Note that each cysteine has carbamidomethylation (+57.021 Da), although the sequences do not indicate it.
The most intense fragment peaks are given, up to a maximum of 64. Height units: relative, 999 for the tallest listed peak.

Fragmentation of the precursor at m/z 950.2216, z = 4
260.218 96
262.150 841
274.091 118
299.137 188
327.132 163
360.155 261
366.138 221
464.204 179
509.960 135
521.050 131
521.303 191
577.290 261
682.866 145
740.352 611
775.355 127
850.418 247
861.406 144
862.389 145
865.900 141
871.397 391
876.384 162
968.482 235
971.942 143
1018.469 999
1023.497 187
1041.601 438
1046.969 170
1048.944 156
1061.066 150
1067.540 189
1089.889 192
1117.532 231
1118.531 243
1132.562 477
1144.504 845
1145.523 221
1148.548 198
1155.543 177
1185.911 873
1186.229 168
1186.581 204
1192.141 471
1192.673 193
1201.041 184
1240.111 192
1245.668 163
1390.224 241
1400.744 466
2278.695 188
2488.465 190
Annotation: 262.150 y2 +SR; 464.204 y4 +SD; 577.290 y5 +L; 740.352 y6 +Y; 871.397 y7 +M; 1018.469 y8 +F; 1117.532 y9 +V; 1067.540 y18²⁺; 1240.111 y21²⁺ +GKC; 1390.224 b25²⁺; 360.155 y3-NH3; 1118.531 y9 isotope
ID: LECGANDMKVSLGKCQLKSLGFDKVFMYLSDSR isolated at M+1 [90%]
Modifications: only the fixed ones
Formula: C164H266N44O51S4
Explained intensity: 34%
Cleavages seen: 9 of 32
Source protein: Uromodulin (UMOD, P07911)
Location: 333-365
Organism: Homo sapiens
Residues whose order the peaks leave open: L1-L12, G13-C15, Q16-K24, S30-D31, S32-R33

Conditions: The specimen is from Homo sapiens. The sample: material: urine; method: MStern blot, Q Exactive, 75 min gradient, DDA. The protein sample was treated with trypsin for digestion. The spectra were recorded with HCD fragmentation.